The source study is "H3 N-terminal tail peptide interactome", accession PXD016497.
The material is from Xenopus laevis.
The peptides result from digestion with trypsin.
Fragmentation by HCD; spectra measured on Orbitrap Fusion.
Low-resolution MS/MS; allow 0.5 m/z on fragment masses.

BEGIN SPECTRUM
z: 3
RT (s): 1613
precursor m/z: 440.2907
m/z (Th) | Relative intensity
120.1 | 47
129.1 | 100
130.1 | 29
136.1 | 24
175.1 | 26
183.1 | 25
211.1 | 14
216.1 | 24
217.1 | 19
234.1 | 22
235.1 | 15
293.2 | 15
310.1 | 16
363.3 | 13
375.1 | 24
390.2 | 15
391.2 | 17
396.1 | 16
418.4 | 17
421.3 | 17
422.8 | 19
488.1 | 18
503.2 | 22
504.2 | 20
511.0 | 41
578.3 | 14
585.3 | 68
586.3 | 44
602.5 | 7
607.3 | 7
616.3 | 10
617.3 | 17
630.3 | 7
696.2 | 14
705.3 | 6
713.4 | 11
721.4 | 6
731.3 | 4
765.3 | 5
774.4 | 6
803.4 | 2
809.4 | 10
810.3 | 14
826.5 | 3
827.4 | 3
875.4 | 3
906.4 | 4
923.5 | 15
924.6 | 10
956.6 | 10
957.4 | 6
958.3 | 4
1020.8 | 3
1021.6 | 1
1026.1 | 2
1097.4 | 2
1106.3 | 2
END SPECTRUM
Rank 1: KGLPPIKPIISR 0.99
PTMs: none
Molecular formula: C62H111N17O14
Calculated mass: 1317.8496 Da
Explained intensity: 27%
Bond coverage: 8 of 11
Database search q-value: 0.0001
Observed mass: 1317.850 Da
Peak labels:
- y1, 175.1
- y5^2+, 293.2
- y3, 375.1
- b4, 396.1
- y4, 488.1
- y9^2+, 511.0
- y5, 585.3
- y6, 713.4
- y7, 826.5
- y8-NH3, 906.4
- y8, 923.5
- y8 iso1, 924.6
- y9, 1020.8
- y9 iso1, 1021.6